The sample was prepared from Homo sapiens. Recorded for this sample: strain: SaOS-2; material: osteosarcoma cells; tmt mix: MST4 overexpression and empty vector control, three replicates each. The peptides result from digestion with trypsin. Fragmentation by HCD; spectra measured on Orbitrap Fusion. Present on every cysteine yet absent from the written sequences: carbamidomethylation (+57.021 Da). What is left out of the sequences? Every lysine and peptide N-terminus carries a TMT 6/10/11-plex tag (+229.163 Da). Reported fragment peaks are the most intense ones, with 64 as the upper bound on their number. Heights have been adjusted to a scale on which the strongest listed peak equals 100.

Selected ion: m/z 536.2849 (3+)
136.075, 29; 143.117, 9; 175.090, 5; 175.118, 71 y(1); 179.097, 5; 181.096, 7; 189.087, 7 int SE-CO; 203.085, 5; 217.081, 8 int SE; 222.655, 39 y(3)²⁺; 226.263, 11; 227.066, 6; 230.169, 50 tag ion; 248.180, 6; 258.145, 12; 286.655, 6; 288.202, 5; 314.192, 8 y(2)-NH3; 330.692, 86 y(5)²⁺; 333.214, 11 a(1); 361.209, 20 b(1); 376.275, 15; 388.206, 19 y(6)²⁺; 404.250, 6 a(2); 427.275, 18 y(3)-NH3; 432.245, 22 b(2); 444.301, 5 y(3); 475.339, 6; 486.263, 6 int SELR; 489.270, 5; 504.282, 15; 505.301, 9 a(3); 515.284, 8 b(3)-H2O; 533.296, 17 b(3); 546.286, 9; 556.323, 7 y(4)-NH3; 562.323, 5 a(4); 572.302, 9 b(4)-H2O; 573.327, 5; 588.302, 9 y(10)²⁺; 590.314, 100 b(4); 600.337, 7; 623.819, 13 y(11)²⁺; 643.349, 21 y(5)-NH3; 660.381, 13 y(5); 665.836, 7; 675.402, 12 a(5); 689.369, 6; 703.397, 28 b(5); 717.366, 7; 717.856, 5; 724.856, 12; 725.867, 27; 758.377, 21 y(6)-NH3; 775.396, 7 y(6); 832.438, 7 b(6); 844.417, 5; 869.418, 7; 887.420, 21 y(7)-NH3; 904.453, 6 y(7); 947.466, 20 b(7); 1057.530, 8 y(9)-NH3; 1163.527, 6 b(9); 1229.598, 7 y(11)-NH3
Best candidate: MATGIEDSELRR
Confidence: 0.99
Modifications: only the fixed ones | Elemental formula: C63[13C]4H116N19[15N]O23S | Calculated monoisotopic mass: 1605.8347 Da | From protein: Cullin-4A (CUL4A, Q13619) | Location: 615-626 | Measured neutral mass: 1605.833 Da | Residues whose order the peaks leave open: S8-E9, L10-R11